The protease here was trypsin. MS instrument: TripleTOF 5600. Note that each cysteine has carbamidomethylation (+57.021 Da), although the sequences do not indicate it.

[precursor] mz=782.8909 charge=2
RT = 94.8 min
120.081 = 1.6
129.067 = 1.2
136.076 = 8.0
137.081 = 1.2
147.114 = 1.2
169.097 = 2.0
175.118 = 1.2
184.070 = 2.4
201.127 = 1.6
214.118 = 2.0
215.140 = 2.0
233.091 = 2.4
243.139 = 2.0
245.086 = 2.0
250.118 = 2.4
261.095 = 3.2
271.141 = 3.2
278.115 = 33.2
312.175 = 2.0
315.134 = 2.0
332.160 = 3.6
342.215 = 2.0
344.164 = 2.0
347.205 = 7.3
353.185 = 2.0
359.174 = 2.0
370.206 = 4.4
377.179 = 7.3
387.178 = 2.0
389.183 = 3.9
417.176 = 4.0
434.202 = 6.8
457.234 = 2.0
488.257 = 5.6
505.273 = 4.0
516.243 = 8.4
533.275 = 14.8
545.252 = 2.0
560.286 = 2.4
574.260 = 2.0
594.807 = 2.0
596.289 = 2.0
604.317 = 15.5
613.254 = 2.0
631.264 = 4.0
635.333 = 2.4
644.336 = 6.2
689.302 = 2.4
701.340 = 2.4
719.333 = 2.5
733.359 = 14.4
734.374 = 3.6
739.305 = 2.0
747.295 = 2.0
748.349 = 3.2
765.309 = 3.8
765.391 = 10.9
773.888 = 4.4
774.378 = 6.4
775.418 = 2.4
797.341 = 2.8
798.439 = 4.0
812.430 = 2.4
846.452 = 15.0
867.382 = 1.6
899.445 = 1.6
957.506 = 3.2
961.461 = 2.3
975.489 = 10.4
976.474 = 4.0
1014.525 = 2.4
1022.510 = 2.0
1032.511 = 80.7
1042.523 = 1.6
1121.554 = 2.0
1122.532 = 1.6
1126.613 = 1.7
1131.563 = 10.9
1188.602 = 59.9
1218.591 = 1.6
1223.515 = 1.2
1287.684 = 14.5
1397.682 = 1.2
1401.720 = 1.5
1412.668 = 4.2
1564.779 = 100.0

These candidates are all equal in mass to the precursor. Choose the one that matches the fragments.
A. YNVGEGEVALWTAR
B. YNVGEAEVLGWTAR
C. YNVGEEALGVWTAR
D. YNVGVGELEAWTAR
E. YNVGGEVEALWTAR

Option D, YNVGVGELEAWTAR. Matches among the b and y ions: 14 for A, 15 for B, 14 for C, 21 for D and 16 for E.

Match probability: 0.99
Peak identities:
136.076: Y immonium
137.081: Y immonium M+1
175.118: y1
214.118: NV internal
250.118: a2
271.141: NVG internal
278.115: b2
347.205: y3
359.174: b3-H2O
370.206: NVGV internal
377.179: b3
417.176: b4-NH3
434.202: b4
488.257: y8^2
516.243: b5-NH3
533.275: b5
594.807: y11^2
604.317: y5
635.333: y12-H2O^2
644.336: y12^2
719.333: b7
733.359: y6
773.888: p-H2O^2
774.378: p-NH3^2
846.452: y7
961.461: b9
975.489: y8
1032.511: b10
1131.563: y10
1188.602: y11
1218.591: b11
1287.684: y12
1401.720: y13
1564.779: p